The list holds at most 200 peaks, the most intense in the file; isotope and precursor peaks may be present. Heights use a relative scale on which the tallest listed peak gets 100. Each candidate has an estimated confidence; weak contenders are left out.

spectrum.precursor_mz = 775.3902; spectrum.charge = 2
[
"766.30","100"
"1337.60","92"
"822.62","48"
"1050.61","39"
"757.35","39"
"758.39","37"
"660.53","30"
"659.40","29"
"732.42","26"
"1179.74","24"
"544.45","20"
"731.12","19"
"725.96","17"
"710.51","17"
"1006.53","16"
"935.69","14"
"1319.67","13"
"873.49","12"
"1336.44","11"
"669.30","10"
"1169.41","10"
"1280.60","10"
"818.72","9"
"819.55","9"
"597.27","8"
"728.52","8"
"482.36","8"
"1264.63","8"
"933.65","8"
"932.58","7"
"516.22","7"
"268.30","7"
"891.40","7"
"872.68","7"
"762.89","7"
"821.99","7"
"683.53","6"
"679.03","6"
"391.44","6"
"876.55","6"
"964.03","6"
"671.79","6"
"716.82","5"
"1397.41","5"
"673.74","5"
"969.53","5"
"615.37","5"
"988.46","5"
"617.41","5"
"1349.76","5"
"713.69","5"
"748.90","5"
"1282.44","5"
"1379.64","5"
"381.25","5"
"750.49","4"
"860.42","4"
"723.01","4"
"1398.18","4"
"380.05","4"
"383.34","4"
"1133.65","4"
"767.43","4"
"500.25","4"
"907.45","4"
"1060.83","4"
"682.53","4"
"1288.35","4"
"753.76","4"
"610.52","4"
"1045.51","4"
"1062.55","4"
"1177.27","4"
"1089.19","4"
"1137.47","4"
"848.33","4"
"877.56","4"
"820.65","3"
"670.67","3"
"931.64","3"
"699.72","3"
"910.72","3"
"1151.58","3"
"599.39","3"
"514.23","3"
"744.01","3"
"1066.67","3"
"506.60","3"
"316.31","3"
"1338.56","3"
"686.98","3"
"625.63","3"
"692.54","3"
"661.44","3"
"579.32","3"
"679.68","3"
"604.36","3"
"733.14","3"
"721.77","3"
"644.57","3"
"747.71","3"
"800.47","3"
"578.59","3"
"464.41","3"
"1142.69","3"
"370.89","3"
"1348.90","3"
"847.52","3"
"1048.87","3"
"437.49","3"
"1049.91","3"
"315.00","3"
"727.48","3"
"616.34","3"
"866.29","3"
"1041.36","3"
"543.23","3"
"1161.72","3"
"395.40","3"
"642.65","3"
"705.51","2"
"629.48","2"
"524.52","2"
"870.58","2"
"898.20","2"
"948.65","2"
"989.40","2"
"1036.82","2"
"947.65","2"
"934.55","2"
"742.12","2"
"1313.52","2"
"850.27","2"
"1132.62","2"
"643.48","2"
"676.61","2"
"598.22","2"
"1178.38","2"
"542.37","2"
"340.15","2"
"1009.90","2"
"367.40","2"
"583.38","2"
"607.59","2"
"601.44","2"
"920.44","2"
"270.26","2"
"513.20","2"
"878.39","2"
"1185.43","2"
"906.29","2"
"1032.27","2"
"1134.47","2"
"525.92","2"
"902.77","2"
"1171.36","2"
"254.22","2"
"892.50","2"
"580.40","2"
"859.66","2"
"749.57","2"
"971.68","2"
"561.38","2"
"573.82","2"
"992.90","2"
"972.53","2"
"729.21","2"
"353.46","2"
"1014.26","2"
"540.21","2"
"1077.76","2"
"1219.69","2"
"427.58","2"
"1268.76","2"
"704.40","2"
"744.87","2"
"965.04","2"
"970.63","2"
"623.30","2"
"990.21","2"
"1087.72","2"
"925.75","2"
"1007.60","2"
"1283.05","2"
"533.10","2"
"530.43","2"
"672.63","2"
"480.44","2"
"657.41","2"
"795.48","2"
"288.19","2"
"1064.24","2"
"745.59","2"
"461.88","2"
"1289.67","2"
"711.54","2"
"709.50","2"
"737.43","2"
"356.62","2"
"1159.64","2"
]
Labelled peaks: 268.30 [y2], 381.25 [y3], 544.45 [y4], 659.40 [y5], 822.62 [y6], 935.69 [y7], 1050.61 [y8], 1179.74 [y9], 1280.60 [y10], 1337.60 [y11], 669.30 [y11²⁺], 725.96 [y12²⁺], 270.26 [b3], 500.25 [b5], 615.37 [b6], 728.52 [b7], 1006.53 [b9], 1169.41 [b10], 1319.67 [y11-H2O], 660.53 [y11-H2O²⁺], 482.36 [b5-H2O], 597.27 [b6-H2O], 710.51 [b7-H2O], 873.49 [b8-H2O], 1151.58 [b10-H2O], 766.30 [precursor-H2O²⁺], 598.22 [b6-H2O iso1], 616.34 [b6 iso1], 711.54 [b7-H2O iso1], 1007.60 [b9 iso1], 1338.56 [y11 iso1]
Best hit: VLGTEDLYDYIDK(+6.02) (prob. 99%)
PTMs: a heavy SILAC label on K13; Molecular formula: C64[13C]6H106N14O25; Intensity explained: 46%; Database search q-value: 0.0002; Taxon: Mus musculus; Order taken from the database: D12-K13

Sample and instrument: Sample from Mus musculus. Sample details: strain: TtT/GF; material: cultured cells; silac mix: vehicle (light) and TGFβ (heavy); fraction: fraction 1. The proteins were cleaved with trypsin. Acquisition instrument: LTQ Orbitrap. Fragment masses are of low resolution, good to about 0.5 m/z.